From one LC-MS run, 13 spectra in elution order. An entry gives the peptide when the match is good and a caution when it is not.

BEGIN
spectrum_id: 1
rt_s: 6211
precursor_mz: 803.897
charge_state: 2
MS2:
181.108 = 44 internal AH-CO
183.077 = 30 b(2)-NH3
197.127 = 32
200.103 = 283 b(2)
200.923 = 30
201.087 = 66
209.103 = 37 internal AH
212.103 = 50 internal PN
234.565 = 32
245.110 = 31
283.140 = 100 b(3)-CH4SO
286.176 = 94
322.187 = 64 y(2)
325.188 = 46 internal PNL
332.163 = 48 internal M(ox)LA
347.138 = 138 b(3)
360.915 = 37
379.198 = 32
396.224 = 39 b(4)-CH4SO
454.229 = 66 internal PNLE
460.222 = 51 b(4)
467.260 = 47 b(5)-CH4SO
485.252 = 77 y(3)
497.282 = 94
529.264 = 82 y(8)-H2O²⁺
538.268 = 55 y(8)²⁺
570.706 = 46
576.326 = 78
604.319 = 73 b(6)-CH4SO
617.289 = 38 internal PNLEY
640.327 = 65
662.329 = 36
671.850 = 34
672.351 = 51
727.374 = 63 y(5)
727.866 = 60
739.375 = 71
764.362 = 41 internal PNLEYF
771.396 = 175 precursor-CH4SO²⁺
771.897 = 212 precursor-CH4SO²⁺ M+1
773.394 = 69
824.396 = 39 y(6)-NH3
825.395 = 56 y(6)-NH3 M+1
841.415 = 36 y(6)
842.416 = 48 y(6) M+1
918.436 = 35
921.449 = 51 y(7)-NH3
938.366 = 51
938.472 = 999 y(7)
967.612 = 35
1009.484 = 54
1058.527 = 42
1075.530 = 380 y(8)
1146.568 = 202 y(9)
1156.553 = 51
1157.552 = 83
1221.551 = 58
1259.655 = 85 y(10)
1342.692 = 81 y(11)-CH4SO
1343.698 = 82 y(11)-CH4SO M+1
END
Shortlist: {"AQM(ox)LAHPNLEYFR as its M+1 isotope": "very strong, 99%"}
Monoisotopic mass: 1604.7769 Da
Source protein: Chaperone protein HtpG (htpG, Q8KE61)

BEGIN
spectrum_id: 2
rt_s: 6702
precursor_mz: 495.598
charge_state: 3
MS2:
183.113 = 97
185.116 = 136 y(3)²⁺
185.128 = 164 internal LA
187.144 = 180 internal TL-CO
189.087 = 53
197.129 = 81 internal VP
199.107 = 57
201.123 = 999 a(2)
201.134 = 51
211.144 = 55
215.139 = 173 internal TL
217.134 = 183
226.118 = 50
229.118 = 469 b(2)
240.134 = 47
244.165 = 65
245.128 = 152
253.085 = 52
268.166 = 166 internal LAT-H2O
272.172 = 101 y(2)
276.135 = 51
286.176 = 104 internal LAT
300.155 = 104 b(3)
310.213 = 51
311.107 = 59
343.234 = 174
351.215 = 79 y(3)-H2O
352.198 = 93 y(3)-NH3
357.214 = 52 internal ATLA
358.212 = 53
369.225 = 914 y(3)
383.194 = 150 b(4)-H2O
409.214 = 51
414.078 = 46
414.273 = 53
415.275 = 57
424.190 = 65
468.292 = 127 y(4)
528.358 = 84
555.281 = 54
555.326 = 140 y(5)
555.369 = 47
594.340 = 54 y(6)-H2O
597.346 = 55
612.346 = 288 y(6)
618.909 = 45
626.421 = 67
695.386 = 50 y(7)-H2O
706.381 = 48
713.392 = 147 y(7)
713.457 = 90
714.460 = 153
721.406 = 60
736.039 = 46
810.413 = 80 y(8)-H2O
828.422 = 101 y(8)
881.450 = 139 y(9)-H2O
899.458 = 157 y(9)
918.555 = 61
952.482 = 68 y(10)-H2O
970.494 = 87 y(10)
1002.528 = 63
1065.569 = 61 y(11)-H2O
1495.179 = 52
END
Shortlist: {"DLATLAADTGSVPPR as its M+1 isotope": "very strong, 99%"}
Monoisotopic mass: 1482.7678 Da
Source protein: Bacteriochlorophyllide d C-20 methyltransferase (bchU, Q8KGE0)

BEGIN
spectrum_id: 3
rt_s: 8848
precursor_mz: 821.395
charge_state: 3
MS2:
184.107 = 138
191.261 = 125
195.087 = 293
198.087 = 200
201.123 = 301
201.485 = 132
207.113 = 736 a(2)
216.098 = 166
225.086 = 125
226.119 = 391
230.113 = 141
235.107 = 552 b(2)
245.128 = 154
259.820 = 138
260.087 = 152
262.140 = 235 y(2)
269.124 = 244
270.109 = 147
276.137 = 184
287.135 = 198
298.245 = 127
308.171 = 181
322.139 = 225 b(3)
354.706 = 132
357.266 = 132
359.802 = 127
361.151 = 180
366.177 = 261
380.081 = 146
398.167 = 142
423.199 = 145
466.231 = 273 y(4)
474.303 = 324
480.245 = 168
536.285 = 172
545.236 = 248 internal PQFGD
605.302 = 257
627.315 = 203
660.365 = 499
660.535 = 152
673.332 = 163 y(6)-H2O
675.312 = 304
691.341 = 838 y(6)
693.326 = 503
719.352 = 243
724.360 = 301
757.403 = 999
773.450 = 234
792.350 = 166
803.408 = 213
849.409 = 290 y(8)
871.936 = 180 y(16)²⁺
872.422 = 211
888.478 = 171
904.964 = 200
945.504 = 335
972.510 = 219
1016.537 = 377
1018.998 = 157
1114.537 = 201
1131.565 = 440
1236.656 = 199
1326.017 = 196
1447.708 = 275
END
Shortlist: {"YASSFYGPFRDALHSAPQFGDK as its M+1 isotope": "moderate, 75%", "anything else": "very weak, 25%"}

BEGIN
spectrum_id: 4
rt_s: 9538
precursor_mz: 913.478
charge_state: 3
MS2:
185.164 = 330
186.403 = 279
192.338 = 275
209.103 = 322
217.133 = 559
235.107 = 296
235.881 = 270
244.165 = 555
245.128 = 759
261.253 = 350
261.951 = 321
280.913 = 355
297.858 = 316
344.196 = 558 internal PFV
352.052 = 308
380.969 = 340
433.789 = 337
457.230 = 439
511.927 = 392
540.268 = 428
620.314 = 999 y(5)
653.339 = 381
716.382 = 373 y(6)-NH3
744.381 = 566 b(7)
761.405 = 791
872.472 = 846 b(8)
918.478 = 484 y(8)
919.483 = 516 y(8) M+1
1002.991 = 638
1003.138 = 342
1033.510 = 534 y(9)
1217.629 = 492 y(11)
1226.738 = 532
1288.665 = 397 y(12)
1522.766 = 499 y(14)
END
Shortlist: {"RQPGSAFKPFVYAAAIDQGIPANYR as its M+1 isotope": "strong, 90%"}
Monoisotopic mass: 2736.4136 Da
Source protein: Penicillin-binding protein 1 (ponA, Q8KFZ4)

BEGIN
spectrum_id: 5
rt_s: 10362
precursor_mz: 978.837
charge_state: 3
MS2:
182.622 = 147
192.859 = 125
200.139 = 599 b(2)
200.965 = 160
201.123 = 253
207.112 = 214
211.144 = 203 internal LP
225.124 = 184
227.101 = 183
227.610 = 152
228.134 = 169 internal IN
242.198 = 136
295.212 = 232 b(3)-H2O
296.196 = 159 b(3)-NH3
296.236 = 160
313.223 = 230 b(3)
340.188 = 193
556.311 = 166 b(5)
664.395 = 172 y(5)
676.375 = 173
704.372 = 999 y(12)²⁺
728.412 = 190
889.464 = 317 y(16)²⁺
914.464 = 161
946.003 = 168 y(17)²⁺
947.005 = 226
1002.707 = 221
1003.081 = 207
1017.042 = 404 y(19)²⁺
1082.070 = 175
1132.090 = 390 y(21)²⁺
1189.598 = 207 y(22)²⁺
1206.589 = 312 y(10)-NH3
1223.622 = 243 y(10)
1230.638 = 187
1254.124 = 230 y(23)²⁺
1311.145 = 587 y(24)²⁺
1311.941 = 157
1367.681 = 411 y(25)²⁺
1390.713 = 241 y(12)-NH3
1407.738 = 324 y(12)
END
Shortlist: {"AKINEDTEAALAALDALPFEEGRGYLR as its M+1 isotope": "strong, 90%"}
Monoisotopic mass: 2932.4931 Da
Source protein: Isoprenyl synthetase (CT0256, Q8KFR6)

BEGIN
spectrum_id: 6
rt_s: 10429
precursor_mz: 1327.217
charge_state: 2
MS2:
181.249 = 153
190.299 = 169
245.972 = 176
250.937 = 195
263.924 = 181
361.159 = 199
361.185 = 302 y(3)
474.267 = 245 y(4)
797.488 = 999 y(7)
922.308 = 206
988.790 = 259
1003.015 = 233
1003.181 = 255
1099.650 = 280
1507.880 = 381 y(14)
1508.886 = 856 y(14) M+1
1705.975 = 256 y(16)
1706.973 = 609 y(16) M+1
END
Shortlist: {"ALEAVGYENPTPIQASTIPLLLEGR as its M+1 isotope": "weak, 60%", "anything else": "weak, 40%"}

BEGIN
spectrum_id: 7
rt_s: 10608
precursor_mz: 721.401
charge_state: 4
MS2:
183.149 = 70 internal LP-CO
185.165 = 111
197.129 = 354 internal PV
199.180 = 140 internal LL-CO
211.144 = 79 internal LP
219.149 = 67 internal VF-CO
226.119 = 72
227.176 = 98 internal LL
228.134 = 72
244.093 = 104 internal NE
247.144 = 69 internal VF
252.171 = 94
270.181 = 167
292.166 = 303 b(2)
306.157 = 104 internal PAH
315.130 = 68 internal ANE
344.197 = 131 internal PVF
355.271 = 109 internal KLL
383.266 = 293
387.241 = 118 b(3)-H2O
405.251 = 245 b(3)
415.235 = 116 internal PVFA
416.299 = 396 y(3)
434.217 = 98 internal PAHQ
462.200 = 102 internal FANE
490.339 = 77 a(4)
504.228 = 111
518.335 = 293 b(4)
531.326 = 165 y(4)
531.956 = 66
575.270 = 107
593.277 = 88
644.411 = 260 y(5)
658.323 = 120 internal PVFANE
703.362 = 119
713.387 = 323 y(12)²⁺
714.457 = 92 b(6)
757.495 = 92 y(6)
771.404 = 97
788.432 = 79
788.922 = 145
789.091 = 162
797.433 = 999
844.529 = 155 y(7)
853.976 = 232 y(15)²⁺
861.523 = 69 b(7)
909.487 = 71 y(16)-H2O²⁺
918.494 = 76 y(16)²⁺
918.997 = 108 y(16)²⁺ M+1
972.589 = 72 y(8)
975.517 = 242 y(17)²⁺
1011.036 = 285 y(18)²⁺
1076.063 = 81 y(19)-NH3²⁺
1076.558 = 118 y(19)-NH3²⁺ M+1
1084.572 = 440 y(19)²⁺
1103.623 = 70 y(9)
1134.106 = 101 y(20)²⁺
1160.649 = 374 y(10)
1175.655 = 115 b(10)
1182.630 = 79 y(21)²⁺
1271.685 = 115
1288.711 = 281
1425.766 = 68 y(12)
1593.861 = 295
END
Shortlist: {"YKLLPVFANELPAHQGMQSLIDKIR as its M+1 isotope": "very strong, 99%"}
Monoisotopic mass: 2880.5684 Da
Source protein: Sulfur oxidation protein SoxB (soxB, Q8KDM5)

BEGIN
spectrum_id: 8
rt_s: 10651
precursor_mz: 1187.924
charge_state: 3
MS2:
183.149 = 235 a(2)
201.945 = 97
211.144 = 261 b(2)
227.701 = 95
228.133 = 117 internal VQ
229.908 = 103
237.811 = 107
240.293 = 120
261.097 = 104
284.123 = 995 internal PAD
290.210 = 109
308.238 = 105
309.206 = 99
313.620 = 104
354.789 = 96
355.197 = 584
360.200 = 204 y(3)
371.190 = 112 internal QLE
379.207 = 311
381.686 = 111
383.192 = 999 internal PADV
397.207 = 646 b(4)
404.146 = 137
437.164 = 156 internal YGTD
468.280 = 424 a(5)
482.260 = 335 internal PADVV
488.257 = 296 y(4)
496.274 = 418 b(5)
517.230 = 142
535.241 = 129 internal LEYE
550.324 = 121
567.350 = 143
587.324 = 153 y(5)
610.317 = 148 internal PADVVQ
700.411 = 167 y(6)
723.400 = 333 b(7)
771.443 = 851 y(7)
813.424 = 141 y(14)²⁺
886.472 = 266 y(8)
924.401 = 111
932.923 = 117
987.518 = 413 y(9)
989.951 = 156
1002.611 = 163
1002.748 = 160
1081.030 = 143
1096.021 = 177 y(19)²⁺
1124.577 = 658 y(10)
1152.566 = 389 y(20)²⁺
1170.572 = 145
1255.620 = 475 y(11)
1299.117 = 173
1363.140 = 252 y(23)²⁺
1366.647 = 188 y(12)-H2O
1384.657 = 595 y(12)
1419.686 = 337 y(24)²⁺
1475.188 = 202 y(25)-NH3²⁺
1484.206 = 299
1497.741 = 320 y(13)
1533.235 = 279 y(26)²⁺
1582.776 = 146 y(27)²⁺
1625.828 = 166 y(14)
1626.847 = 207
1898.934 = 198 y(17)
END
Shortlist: {"LPADVVQLEYELEYGTDKIEMHTDALVQGQR as its M+1 isotope": "very strong, 99%"}
Monoisotopic mass: 3559.7505 Da
Source protein: Adenine phosphoribosyltransferase (apt, Q8KFM9)

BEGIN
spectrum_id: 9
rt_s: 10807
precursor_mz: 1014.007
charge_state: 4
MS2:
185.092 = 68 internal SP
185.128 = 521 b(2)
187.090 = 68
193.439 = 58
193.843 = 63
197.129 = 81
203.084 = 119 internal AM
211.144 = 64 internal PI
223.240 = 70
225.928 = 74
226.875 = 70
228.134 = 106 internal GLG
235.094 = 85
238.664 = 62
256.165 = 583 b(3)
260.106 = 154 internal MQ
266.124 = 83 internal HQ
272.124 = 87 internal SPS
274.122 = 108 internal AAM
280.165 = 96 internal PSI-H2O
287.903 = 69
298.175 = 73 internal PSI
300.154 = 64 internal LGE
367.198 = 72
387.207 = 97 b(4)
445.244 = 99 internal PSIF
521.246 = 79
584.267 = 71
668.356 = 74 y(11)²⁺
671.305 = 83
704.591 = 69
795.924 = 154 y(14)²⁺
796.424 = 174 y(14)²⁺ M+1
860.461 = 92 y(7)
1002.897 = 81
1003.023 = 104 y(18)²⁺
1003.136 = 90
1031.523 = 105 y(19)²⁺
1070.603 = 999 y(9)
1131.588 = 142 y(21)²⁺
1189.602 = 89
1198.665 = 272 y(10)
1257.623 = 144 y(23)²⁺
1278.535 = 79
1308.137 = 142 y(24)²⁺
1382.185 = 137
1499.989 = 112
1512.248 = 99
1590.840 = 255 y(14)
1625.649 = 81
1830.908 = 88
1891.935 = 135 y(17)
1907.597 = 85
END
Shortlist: {"IAAMMQSPSIFIFTHDSIGLGEDGPTHQPIEQLAMLR as its M+1 isotope": "strong, 90%"}
Monoisotopic mass: 4051.0006 Da
Source protein: Transketolase (tkt, Q8KBB9)

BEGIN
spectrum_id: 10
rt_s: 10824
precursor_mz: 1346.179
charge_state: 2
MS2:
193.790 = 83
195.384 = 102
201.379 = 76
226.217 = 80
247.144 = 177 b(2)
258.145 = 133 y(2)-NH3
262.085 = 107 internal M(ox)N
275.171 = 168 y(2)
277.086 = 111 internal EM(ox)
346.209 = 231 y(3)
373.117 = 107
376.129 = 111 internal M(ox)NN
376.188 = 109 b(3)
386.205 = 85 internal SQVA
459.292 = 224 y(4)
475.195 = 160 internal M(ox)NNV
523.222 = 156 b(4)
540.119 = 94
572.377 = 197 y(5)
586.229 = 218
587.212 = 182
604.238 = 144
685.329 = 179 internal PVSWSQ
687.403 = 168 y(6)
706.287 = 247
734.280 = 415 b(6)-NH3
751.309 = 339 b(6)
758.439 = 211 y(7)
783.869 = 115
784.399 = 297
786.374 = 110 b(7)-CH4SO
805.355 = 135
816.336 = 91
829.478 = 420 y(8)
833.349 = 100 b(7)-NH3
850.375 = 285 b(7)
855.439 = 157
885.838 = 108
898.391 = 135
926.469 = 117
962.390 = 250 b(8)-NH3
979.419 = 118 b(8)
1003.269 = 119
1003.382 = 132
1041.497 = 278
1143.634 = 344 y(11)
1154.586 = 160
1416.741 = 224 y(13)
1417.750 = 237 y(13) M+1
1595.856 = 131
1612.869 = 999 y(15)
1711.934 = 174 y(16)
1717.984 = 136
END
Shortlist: {"VFEM(ox)NNVEVPVSWSQVAADILAQK as its M+1 isotope": "very strong, 99%"}
Monoisotopic mass: 2689.3422 Da
Source protein: Vitamin B12-dependent ribonucleotide reductase (CT0578, Q8KEV4)

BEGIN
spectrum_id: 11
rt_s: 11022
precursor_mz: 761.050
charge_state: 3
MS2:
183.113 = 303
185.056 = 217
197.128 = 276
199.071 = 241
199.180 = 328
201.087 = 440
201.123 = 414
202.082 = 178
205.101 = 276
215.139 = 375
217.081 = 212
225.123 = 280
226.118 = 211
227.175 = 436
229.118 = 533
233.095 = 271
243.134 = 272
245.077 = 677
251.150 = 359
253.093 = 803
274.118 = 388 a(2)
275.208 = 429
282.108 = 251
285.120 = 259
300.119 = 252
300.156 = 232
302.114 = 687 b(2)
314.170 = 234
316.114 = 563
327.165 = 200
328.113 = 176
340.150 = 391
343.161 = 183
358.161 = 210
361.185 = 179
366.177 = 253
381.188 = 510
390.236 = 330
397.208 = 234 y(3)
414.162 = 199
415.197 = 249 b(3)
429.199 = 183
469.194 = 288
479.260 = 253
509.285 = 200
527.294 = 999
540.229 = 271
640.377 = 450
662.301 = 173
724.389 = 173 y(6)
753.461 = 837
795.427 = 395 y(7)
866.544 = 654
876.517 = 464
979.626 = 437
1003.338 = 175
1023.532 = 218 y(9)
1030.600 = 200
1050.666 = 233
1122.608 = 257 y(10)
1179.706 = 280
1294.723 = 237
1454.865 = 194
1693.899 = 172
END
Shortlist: {"DWIIETDADVVEVADLVYSK as its M+1 isotope": "strong, 90%"}
Monoisotopic mass: 2279.1209 Da
Source protein: ATP phosphoribosyltransferase (hisG, Q8KB10)

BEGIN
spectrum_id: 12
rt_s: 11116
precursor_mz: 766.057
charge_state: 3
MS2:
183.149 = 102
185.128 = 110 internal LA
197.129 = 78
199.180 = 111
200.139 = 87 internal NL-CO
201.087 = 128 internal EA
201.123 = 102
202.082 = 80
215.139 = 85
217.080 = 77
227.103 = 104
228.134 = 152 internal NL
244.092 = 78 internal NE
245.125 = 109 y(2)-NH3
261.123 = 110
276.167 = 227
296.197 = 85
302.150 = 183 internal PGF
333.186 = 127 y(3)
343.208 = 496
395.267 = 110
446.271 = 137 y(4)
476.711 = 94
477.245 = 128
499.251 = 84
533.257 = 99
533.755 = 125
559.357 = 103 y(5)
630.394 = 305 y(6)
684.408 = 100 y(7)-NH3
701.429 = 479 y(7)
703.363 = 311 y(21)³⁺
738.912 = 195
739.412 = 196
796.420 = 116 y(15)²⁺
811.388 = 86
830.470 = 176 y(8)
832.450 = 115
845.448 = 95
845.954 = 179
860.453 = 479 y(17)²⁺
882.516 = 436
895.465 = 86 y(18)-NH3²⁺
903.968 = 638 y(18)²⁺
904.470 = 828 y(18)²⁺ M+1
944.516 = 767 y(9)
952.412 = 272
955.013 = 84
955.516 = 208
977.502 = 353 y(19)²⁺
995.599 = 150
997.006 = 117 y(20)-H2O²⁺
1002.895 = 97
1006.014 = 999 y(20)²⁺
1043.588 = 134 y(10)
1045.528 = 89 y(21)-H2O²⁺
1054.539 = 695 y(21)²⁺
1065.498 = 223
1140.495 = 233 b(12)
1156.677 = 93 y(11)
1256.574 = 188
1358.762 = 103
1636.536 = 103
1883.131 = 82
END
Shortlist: {"STPGFSGADLANLVNEAALLASR, carrying a sodium ion in place of a proton (+21.982 Da) at an undetermined site": "strong, 90%"}
Source protein: ATP-dependent zinc metalloprotease FtsH (ftsH-2, Q8KFM5)

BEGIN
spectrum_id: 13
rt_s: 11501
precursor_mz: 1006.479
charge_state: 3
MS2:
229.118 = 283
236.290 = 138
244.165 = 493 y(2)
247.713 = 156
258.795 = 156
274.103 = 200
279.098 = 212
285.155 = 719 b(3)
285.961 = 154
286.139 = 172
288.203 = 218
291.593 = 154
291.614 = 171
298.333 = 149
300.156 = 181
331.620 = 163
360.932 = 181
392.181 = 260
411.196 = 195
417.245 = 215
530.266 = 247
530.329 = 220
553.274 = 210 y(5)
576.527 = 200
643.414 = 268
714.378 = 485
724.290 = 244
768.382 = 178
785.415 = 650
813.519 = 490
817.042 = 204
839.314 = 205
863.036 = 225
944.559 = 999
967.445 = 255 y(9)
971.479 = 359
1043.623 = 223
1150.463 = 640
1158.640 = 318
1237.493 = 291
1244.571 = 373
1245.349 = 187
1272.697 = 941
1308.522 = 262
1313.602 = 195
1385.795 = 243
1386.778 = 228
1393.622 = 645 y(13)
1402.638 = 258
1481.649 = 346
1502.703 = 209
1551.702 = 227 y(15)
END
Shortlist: {"GVQFMLDAVIDYLASPVDDGEVEGHDPK as its M+1 isotope": "weak, 60%", "anything else": "weak, 40%"}

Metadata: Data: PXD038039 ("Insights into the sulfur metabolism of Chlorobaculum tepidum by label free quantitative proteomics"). The sample was prepared from Chlorobaculum tepidum TLS. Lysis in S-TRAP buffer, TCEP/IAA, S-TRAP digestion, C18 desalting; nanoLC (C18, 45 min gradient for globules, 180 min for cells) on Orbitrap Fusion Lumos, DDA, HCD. Sample details: material: whole cell lysate; time: 40 hours post incubation. Protein cleavage by trypsin. Frag. method: HCD.